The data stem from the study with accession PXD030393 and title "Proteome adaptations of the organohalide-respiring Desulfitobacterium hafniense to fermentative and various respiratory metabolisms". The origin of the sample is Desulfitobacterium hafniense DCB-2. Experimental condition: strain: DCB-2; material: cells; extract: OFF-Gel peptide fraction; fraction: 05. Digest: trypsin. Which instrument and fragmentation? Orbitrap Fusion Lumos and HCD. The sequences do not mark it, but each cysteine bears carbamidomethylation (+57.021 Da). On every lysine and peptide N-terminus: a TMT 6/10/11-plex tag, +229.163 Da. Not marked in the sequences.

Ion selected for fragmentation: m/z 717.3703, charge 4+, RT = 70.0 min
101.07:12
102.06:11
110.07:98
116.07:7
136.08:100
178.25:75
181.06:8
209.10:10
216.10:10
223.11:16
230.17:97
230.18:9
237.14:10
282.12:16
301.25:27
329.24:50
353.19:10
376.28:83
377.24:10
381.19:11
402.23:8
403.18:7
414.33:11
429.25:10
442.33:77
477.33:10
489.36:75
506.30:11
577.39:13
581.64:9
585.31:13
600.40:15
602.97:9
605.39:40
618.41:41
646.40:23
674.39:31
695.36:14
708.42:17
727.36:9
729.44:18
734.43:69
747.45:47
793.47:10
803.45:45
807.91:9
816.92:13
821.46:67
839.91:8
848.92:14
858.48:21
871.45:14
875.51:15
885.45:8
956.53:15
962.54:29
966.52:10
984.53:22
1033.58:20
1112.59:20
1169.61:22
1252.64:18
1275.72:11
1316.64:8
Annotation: y1 +K = 376.28 | y2 +L = 489.36 | y3 +E = 618.41 | y4 +E = 747.45 | y5 +Q = 875.51 | y6 +S = 962.54 | y7 +A = 1033.58 | b1 +V = 329.24 | b2 +I = 442.33 | b3 +Y = 605.39 | b4 +E = 734.43 | b5 +S = 821.46 | b6 +Y = 984.53 | b7 +Q = 1112.59 | b8 +G = 1169.61 | b9 +M[Oxidation] = 1316.64 | b10^2 +H = 727.36 | b13^2 +VSG = 848.92 | y3-H2O = 600.40 | y4-H2O = 729.44 | y5-NH3 = 858.48 | y5-H2O^2 = 429.25 | b5-H2O = 803.45 | b6-H2O = 966.52 | b9-CH4SO = 1252.64 | b13-H2O^2 = 839.91 | a1 = 301.25 | a2 = 414.33 | a3 = 577.39 | a5 = 793.47 | a6 = 956.53 | int(HA) = 209.10 | int(SQ) = 216.10 | int(HV) = 237.14 | int(SGH) = 282.12 | int(HVSG) = 381.19 | Q immonium = 101.07 | E immonium = 102.06 | H immonium = 110.07 | Y immonium = 136.08 | intact tag = 230.17
Top candidate: VIYESYQGM[Oxidation]HVSGHASQEELK
Confidence: 0.95
Alternatives: -
Modified residues: oxidation on M9; Formula: C120[13C]8H198N30[15N]2O40S; Calculated mass: 2865.4373 Da; Protein's organism: Desulfitobacterium hafniense; Neutral mass: 2865.452 Da; Termini: one end was not made by the enzyme